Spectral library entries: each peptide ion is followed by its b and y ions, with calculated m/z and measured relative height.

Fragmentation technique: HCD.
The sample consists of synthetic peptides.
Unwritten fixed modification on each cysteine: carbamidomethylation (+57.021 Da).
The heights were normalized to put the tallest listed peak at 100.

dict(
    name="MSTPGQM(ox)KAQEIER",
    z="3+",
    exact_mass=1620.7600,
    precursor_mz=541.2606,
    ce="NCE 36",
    ions=[(175.119, 32, "y1+"), (219.080, 16, "b2+"), (304.162, 15, "y2+"), (320.127, 6, "b3+"), (417.246, 24, "y3+"), (437.243, 7, "y7++"), (510.761, 8, "y8++"), (546.288, 32, "y4+"), (574.790, 6, "y9++"), (603.301, 35, "y10++"), (651.827, 100, "y11++"), (674.347, 41, "y5+"), (702.351, 7, "y12++"), (745.384, 71, "y6+"), (745.867, 5, "y13++"), (873.479, 36, "y7+"), (1020.514, 10, "y8+"), (1205.594, 5, "y10+")]
)

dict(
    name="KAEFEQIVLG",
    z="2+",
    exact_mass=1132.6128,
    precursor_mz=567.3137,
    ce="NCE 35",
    ions=[(189.123, 100, "y2+"), (200.139, 2, "b2+"), (288.192, 5, "y3+"), (303.150, 4, "b5++"), (329.182, 7, "b3+"), (367.179, 24, "b6++"), (401.276, 1, "y4+"), (423.721, 5, "b7++"), (473.256, 1, "b8++"), (476.250, 6, "b4+"), (605.293, 12, "b5+"), (733.352, 54, "b6+"), (846.436, 61, "b7+"), (945.504, 32, "b8+")]
)

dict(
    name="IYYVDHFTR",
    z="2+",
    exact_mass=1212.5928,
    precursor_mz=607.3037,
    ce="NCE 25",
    ions=[(175.119, 4, "y1+"), (276.167, 5, "y2+"), (277.155, 54, "b2+"), (280.651, 1, "y4++"), (338.164, 2, "y5++"), (387.698, 6, "y6++"), (423.235, 7, "y3+"), (440.218, 22, "b3+"), (469.230, 92, "y7++"), (469.724, 33, "b7++"), (539.286, 3, "b4+"), (550.762, 70, "y8++"), (560.294, 26, "y4+"), (654.313, 3, "b5+"), (675.321, 42, "y5+"), (774.389, 45, "y6+"), (791.372, 3, "b6+"), (937.453, 100, "y7+"), (938.441, 39, "b7+"), (1039.488, 2, "b8+"), (1100.516, 16, "y8+")]
)

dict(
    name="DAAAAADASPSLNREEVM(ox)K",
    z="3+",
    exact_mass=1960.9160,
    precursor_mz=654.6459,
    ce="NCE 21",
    ions=[(147.113, 6, "y1+"), (187.071, 25, "b2+"), (258.108, 41, "b3+"), (329.146, 34, "b4+"), (400.183, 25, "b5+"), (471.220, 8, "b6+"), (561.285, 4, "y9++"), (586.247, 2, "b7+"), (609.811, 8, "y10++"), (653.327, 16, "y11++"), (688.846, 15, "y12++"), (746.359, 49, "y13++"), (781.878, 89, "y14++"), (817.396, 100, "y15++"), (852.915, 60, "y16++"), (888.433, 23, "y17++")]
)

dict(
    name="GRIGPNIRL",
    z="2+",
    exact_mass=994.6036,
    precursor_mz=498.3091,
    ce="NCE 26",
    ions=[(132.102, 26, "y1+"), (214.130, 32, "b2+"), (384.235, 8, "b4+"), (391.748, 11, "y7++"), (432.762, 100, "b8++"), (481.288, 25, "b5+"), (595.331, 27, "b6+"), (612.383, 28, "y5+"), (669.404, 75, "y6+"), (708.415, 38, "b7+"), (782.488, 76, "y7+")]
)

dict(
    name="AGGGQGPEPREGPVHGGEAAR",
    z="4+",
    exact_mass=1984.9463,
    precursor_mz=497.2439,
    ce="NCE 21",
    ions=[(129.066, 17, "b2+"), (186.087, 6, "b3+"), (243.109, 6, "b4+"), (371.167, 11, "b5+"), (444.897, 21, "y13+++"), (475.744, 6, "y10++"), (476.232, 5, "b15+++"), (520.262, 28, "y15+++"), (539.269, 92, "y16+++"), (540.265, 8, "y11++"), (560.279, 7, "y6+"), (581.956, 18, "y17+++"), (600.963, 20, "y18+++"), (619.970, 100, "y19+++"), (638.977, 75, "y20+++"), (654.284, 4, "b8+")]
)

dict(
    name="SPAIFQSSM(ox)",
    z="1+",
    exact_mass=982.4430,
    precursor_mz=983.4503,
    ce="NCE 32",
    ions=[(166.053, 20, "y1+"), (185.092, 13, "b2+"), (253.085, 20, "y2+"), (256.129, 100, "b3+"), (340.117, 26, "y3+"), (369.213, 52, "b4+"), (468.176, 14, "y4+"), (516.282, 28, "b5+"), (615.244, 16, "y5+"), (644.340, 16, "b6+"), (728.328, 3, "y6+"), (731.372, 7, "b7+"), (818.404, 2, "b8+"), (896.418, 2, "y8+")]
)

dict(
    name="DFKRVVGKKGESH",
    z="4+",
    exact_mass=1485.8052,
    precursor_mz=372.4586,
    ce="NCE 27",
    ions=[(156.077, 51, "y1+"), (243.109, 13, "y2+"), (263.103, 5, "b2+"), (274.153, 5, "b4++"), (279.138, 11, "y5++"), (343.185, 11, "y6++"), (353.554, 15, "b9+++"), (366.212, 16, "y10+++"), (371.696, 13, "y7++"), (373.221, 18, "b6++"), (408.911, 100, "y11+++"), (421.230, 7, "y8++"), (429.173, 30, "y4+"), (457.933, 35, "y12+++"), (465.780, 4, "b8++"), (557.268, 9, "y5+"), (612.862, 5, "y11++")]
)

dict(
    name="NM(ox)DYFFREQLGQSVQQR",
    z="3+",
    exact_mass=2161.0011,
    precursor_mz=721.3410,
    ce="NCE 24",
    ions=[(175.119, 3, "y1+"), (262.086, 29, "b2+"), (303.178, 4, "y2+"), (309.172, 1, "y5++"), (373.201, 3, "y6++"), (377.113, 13, "b3+"), (401.712, 3, "y7++"), (431.236, 9, "y3+"), (458.254, 2, "y8++"), (495.711, 1, "b7++"), (530.305, 8, "y4+"), (540.176, 6, "b4+"), (560.232, 3, "b8++"), (617.337, 23, "y5+"), (624.261, 15, "b9++"), (664.855, 16, "y11++"), (680.803, 8, "b10++"), (687.244, 2, "b5+"), (709.314, 4, "b11++"), (738.389, 38, "y12++"), (745.395, 12, "y6+"), (773.343, 4, "b12++"), (802.417, 43, "y7+"), (811.924, 59, "y13++"), (834.313, 1, "b6+"), (866.393, 1, "b14++"), (893.455, 41, "y14++"), (915.501, 12, "y8+"), (950.969, 100, "y15++"), (1024.486, 3, "y16++"), (1119.456, 2, "b8+"), (1172.602, 2, "y10+"), (1247.515, 3, "b9+"), (1360.599, 2, "b10+")]
)

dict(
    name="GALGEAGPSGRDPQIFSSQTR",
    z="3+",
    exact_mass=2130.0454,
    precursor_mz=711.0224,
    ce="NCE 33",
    ions=[(129.066, 7, "b2+"), (175.119, 24, "y1+"), (242.150, 14, "b3+"), (276.167, 5, "y2+"), (299.171, 9, "b4+"), (428.214, 4, "b5+"), (491.257, 7, "y4+"), (578.289, 20, "y5+"), (696.355, 13, "y12++"), (725.358, 30, "y6+"), (739.871, 6, "y13++"), (788.397, 71, "y14++"), (816.908, 100, "y15++"), (838.442, 11, "y7+"), (852.427, 97, "y16++"), (916.948, 18, "y17++"), (945.459, 68, "y18++"), (1002.001, 5, "y19++"), (1063.553, 38, "y9+"), (1178.580, 6, "y10+")]
)

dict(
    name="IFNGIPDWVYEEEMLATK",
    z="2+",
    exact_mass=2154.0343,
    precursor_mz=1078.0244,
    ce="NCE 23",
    ions=[(261.160, 3, "b2+"), (319.198, 3, "y3+"), (375.203, 7, "b3+"), (432.224, 50, "b4+"), (432.282, 3, "y4+"), (545.308, 94, "b5+"), (805.874, 16, "y13++"), (947.948, 7, "y16++"), (950.450, 3, "y8+"), (1042.536, 2, "b9+"), (1113.513, 9, "y9+"), (1212.582, 7, "y10+"), (1398.661, 2, "y11+"), (1610.741, 100, "y13+")]
)

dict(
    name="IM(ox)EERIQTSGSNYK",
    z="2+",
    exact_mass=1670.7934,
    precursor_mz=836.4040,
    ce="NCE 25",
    ions=[(147.113, 50, "y1+"), (310.176, 100, "y2+"), (641.823, 52, "y11++"), (681.820, 60, "b12++"), (756.352, 31, "y7+"), (763.351, 86, "b13++"), (916.456, 61, "b7+"), (1017.503, 46, "b8+"), (1248.589, 34, "b11+"), (1362.632, 70, "b12+"), (1525.695, 48, "b13+")]
)